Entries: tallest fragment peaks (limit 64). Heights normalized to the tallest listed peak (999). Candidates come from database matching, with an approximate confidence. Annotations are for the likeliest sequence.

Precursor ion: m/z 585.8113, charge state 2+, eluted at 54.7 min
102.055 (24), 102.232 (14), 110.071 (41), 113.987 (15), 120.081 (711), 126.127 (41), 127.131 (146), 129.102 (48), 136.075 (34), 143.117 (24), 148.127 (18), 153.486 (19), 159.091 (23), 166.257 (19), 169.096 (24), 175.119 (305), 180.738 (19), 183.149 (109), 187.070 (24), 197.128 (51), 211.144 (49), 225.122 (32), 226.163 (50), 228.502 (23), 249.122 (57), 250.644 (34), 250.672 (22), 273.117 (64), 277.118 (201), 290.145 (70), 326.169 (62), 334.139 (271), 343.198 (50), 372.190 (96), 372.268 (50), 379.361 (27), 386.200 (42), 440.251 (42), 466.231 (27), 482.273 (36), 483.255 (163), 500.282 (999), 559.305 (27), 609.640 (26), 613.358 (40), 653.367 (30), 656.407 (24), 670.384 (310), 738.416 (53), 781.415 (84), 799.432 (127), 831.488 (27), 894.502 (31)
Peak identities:
- y1 +R, 175.119
- y2 +D, 290.145
- y4 +PL, 500.282
- y5 +I, 613.358
- y6 +G, 670.384
- y7 +E, 799.432
- b2 +(-17.03)-QL, 225.122
- b3 +F, 372.190
- y2-NH3, 273.117
- y3-NH3, 386.200
- y4-H2O, 482.273
- y4-NH3, 483.255
- y6-NH3, 653.367
- y7-H2O, 781.415
- a2, 197.128
- int(IP-CO), 183.149
- int(EG), 187.070
- int(IP), 211.144
- int(FE-CO), 249.122
- int(FE), 277.118
- int(PLD), 326.169
- int(FEG), 334.139
- immonium E, 102.055
- immonium F, 120.081
Possible peptides:
- (-17.03)-QLFEGIPLDR, probability 0.99
Monoisotopic mass: 1169.6081 Da
Error: -0.0 ppm
Share of listed intensity explained: 80%
Cleavages seen: 7 of 9
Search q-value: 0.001
Source protein: methylmalonyl-CoA mutase (scpA, A0AA45R288)
Position in protein: 152-161

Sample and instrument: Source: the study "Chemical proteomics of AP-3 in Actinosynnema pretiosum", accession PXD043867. The sample was sourced from Actinosynnema pretiosum. Recorded for this sample: strain: ATCC 31280; material: mycelium cell lysate; genotype: wild type; extract: photoaffinity probe pull-down, streptavidin enrichment; tmt mix: dead-YNE control probe (126) and QG-YNE AP-3 probe (127). Digestion: trypsin. The peptide ions were fragmented by HCD; the mass spectrometer was Orbitrap Fusion Lumos.